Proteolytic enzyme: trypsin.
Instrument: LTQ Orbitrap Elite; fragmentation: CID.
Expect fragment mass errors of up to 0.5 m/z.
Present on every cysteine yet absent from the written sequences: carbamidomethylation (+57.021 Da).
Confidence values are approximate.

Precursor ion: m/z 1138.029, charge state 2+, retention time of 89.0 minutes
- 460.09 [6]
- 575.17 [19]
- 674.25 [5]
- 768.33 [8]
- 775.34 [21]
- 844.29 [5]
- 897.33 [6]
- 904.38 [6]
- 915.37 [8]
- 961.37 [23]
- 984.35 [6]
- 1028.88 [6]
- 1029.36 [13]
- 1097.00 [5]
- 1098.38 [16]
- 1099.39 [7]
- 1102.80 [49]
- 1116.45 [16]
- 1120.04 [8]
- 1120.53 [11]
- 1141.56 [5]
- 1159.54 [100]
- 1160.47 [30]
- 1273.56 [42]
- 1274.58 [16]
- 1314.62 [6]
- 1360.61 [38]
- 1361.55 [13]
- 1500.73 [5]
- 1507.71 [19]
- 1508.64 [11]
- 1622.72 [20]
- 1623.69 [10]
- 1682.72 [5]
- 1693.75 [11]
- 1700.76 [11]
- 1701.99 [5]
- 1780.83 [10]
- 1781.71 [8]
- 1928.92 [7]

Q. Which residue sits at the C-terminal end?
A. Arginine, symbol R.

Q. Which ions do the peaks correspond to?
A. 460.09 (y4), 575.17 (y5), 674.25 (y6), 768.33 (b7), 775.34 (y7), 897.33 (b8-H2O), 904.38 (y8), 915.37 (b8), 961.37 (y9), 984.35 (b9-H2O), 1029.36 (y19 2+), 1098.38 (b10-H2O), 1116.45 (b10), 1141.56 (y11-H2O), 1159.54 (y11), 1160.47 (y11 M+1), 1273.56 (y12), 1274.58 (y12 M+1), 1314.62 (b12), 1360.61 (y13), 1361.55 (y13 M+1), 1500.73 (b14), 1507.71 (y14), 1508.64 (y14 M+1), 1622.72 (y15), 1623.69 (y15 M+1), 1682.72 (b16-H2O), 1693.75 (y16), 1700.76 (b16), 1780.83 (y17), 1781.71 (y17 M+1), 1928.92 (b18)

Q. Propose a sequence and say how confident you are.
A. FAYLSADFSNPTGETVDLDGR - 99%

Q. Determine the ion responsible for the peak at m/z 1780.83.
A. You are looking at y17 at m/z 1780.83, which corresponds to the last 17 residues (SADFSNPTGETVDLDGR), charge 1+.

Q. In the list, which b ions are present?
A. b7, b8, b10, b12, b14, b16 and b18.